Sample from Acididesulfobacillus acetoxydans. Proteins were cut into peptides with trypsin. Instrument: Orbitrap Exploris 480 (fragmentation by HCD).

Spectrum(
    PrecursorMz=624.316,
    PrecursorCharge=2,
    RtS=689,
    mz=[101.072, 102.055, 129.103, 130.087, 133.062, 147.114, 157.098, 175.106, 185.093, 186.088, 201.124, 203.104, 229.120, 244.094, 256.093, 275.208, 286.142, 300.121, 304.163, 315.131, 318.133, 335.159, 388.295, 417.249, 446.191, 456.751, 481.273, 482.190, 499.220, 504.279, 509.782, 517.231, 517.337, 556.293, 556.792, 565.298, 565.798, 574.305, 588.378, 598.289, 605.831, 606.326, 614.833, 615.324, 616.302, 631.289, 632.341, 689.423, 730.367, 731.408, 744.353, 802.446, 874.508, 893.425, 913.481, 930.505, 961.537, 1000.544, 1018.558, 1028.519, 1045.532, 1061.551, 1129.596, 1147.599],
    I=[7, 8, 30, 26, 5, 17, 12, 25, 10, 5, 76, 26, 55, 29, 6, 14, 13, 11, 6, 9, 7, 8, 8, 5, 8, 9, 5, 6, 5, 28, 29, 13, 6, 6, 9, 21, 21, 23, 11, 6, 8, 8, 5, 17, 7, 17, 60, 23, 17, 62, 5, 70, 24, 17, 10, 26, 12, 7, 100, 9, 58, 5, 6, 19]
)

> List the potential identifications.
TTDQAVQSIER [confident, 99%]

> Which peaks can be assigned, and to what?
304.16: y2 | 417.25: y3 | 504.28: y4 | 632.34: y5 | 731.41: y6 | 802.45: y7 | 930.51: y8 | 1045.53: y9 | 203.10: b2 | 318.13: b3 | 446.19: b4 | 517.23: b5 | 616.30: b6 | 744.35: b7 | 913.48: y8-NH3 | 456.75: y8-H2O^2 | 1028.52: y9-NH3 | 185.09: b2-H2O | 300.12: b3-H2O | 499.22: b5-H2O | 598.29: b6-H2O | 175.11: a2 | 315.13: internal-DQA | 101.07: imm(Q) | 102.06: imm(E)

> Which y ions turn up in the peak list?
y2, y3, y4, y5, y6, y7, y8 and y9.

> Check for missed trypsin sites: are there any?
None.

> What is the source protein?
Glycerol operon regulatory protein (DEACI_1404, A0A8S0XBC8), residues 5 to 15.

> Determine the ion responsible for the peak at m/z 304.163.
That's y2 at m/z 304.163, in other words the last 2 residues (ER), charge 1+.